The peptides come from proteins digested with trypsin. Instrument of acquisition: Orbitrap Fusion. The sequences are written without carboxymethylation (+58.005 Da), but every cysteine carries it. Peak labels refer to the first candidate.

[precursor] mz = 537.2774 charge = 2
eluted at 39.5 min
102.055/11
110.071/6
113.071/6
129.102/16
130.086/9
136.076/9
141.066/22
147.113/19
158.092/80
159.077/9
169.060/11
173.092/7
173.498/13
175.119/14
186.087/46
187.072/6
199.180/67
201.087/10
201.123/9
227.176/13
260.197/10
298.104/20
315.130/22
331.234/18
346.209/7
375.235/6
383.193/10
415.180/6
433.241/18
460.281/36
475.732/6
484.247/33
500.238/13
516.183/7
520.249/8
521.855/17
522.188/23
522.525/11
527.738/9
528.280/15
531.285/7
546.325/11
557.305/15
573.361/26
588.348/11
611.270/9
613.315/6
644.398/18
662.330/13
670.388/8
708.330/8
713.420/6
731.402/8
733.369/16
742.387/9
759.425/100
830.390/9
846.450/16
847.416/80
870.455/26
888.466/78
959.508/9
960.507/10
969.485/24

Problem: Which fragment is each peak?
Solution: 147.11: y1+ +K, 260.20: y2+ +L, 331.23: y3+ +A, 460.28: y4+ +E, 573.36: y5+ +I, 644.40: y6+ +A, 759.43: y7+ +N[Deamidated], 888.47: y8+ +E, 959.51: y9+ +A, 186.09: b2+ +NA, 315.13: b3+ +E, 129.10: y1-H2O+, 130.09: y1-NH3+, 870.46: y8-H2O+, 169.06: b2-NH3+, 298.10: b3-NH3+, 158.09: a2+, 159.08: int N[Deamidated]A-CO, 173.09: int AE-CO, 187.07: int N[Deamidated]A, 201.09: int AE, 102.06: E immonium, 960.51: y9+ 13C

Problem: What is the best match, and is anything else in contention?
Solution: NAEN[Deamidated]AIEALK - 0.99

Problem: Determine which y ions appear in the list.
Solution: y1, y2, y3, y4, y5, y6, y7, y8 and y9.